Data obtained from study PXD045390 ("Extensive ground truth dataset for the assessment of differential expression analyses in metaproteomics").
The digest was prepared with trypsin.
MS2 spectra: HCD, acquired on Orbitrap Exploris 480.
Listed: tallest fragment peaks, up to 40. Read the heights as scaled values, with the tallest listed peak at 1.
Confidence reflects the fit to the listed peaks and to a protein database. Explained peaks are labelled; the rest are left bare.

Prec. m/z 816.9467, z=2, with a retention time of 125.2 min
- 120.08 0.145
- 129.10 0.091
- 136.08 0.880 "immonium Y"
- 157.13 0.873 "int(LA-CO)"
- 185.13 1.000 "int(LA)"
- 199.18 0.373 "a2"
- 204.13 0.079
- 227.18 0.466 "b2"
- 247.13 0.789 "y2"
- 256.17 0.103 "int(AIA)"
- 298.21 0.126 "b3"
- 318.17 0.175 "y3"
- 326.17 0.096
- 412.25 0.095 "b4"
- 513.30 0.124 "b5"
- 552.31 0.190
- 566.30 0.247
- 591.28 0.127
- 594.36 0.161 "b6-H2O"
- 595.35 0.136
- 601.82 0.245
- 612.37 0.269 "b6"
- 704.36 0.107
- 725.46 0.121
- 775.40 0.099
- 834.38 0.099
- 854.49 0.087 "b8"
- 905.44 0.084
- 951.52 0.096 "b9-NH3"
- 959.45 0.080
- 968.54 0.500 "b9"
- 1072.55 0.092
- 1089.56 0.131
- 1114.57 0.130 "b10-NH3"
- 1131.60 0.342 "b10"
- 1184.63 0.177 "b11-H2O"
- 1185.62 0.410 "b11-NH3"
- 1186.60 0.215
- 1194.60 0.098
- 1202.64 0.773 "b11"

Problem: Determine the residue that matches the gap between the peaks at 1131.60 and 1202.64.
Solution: Observed 71.04, residue mass 71.04, matched to alanine (A).

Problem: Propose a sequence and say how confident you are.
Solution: LLANTVIENYAIAID (0.99)